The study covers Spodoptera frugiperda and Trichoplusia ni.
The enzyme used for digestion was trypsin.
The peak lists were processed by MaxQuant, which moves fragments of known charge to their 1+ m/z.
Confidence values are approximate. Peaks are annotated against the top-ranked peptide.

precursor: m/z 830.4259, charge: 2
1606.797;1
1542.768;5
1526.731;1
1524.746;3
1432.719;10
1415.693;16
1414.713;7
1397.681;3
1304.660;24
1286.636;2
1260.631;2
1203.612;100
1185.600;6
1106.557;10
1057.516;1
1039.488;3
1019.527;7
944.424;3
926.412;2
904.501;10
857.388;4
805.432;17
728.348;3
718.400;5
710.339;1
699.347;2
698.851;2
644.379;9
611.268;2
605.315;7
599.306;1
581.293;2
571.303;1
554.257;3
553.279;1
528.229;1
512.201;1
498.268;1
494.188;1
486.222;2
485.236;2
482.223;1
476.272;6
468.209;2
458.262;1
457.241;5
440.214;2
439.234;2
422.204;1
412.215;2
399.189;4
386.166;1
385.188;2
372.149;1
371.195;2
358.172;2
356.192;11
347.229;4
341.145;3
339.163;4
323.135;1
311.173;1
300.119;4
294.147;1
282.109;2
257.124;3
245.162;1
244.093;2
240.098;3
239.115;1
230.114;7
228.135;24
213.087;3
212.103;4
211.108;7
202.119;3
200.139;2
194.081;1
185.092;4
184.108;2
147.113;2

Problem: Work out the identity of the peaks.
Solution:
y1 +K 147.11
y3 +SL 347.23
y4 +E 476.27
y5 +E 605.32
y6 +L 718.40
y7 +S 805.43
y8 +V 904.50
y9 +D 1019.53
y10 +S 1106.56
y11 +P 1203.61
y12 +T 1304.66
y13 +Q 1432.72
b2 +VQ 228.14
b3 +Q 356.19
b4 +T 457.24
y4-H2O 458.26
y11-H2O 1185.60
y13-H2O 1414.71
y13-NH3 1415.69
y14-H2O 1542.77
b2-NH3 211.11
b3-NH3 339.16
b4-H2O 439.23
b4-NH3 440.21
a2 200.14
int PS 185.09
int QT-CO 202.12
int QT-H2O 212.10
int QT 230.11
int QQ 257.12
int PSD-H2O 282.11
int PSD 300.12
int QQT 358.17
int PSDV 399.19
int PSDVS 486.22
int PSDVSL 599.31

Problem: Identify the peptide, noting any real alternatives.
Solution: VQQTPSDVSLEESLK (confidence 99%)

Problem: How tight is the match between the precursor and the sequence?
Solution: Against the calculated m/z of 830.4254, the error is +0.6 ppm.